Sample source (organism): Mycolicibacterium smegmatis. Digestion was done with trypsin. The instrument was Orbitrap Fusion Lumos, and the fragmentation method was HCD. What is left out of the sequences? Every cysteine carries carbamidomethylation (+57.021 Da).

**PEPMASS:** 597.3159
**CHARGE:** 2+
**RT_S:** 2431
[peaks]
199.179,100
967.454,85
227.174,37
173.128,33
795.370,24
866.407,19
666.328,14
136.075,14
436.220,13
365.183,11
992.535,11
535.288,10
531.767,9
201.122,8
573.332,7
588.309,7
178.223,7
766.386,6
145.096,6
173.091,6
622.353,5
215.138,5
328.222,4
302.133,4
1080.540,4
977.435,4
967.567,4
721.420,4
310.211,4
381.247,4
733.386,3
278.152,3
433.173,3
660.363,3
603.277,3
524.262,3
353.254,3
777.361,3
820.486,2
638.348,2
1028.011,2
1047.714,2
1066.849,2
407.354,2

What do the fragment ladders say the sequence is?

At charge 2+, a precursor m/z of 597.3159 gives a neutral mass of 1192.617 Da.

From the C-terminus, the y series, with water plus one proton (19.018) as its origin:
y2 278.152: +259.134 = a gap (could be K + M, in either order)
y3 365.183: +87.031 = S
y4 436.220: +71.037 = A
y5 535.288: +99.068 = V
y6 666.328: +131.040 = M
y7 795.370: +129.042 = E
y8 866.407: +71.037 = A
y9 967.454: +101.047 = T
y10 1080.540: +113.086 = L/I
Beyond the last y ion, up to the whole peptide (MH+): 113.08 = L/I

b-ion ladder, read starting at the N-terminus, from a single proton (1.007):
b2 227.174: +226.167 = possibly L/I + L/I
b3 328.222: +101.048 = T

The steps fix LLTAEMVAS[259.134], where a mass stands for residues that they leave open. Read L as L or I.

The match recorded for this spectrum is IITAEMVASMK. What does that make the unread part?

MK accounts for the 259.134 gap (calc. 259.135).
Peptide mass: 1192.620 Da (calculated).

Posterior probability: 0.99
Assignments:
145.096 internal TA-CO
173.091 internal TA
199.179 a(2)
215.138 internal IT
227.174 b(2)
278.152 y(2)
302.133 internal TAE
310.211 b(3)-H2O
328.222 b(3)
365.183 y(3)
381.247 b(4)-H2O
433.173 internal TAEM
436.220 y(4)
531.767 y(10)-H2O++
535.288 y(5)
588.309 p-H2O++
666.328 y(6)
777.361 y(7)-H2O
795.370 y(7)
866.407 y(8)
967.454 y(9)
1080.540 y(10)